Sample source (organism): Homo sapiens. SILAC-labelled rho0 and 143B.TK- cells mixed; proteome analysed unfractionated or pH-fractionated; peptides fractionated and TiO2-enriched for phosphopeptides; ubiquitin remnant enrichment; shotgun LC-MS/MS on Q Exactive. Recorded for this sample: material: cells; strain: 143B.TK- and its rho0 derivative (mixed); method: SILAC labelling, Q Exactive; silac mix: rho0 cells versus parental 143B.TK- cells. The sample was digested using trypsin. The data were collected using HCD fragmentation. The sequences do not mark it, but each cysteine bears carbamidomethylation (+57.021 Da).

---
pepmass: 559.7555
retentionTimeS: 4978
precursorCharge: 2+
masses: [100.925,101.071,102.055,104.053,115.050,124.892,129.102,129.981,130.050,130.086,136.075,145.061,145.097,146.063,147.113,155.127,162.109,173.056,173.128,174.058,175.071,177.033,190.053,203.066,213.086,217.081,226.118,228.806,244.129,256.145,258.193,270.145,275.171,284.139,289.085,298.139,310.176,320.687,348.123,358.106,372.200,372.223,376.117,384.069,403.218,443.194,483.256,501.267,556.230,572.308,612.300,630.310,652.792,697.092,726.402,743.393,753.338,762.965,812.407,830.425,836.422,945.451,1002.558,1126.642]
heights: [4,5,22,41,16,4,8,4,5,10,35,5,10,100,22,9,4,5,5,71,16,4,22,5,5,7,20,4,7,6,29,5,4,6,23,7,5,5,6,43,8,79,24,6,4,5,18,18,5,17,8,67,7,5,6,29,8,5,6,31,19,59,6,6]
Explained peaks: {"147.113": "y1 +K", "275.171": "y2 +Q", "372.223": "y3 +P", "501.267": "y4 +E", "630.310": "y5 +E", "743.393": "y6 +L", "372.200": "y6++", "830.425": "y7 +S", "945.451": "y8 +D", "174.058": "b1 +[Acetyl]-M", "289.085": "b2 +D", "376.117": "b3 +S", "129.102": "y1-H2O", "130.086": "y1-NH3", "483.256": "y4-H2O", "612.300": "y5-H2O", "358.106": "b3-H2O", "146.063": "a1", "348.123": "a3", "175.071": "int. DS-CO", "203.066": "int. DS", "226.118": "int. PQ", "101.071": "imm. Q", "102.055": "imm. E", "104.053": "imm. M"}
Candidate: [Acetyl]-MDSLEEPQK
Estimated confidence: 0.99
Mods: acetylation on the N-terminus
Calculated monoisotopic mass: 1117.4961 Da
Matched intensity: 69%
Protein match: Activating transcription factor 7-interacting protein 1 (ATF7IP, Q6VMQ6)
Taxon: Homo sapiens
Observed mass: 1117.496 Da
Order not shown by the fragments: none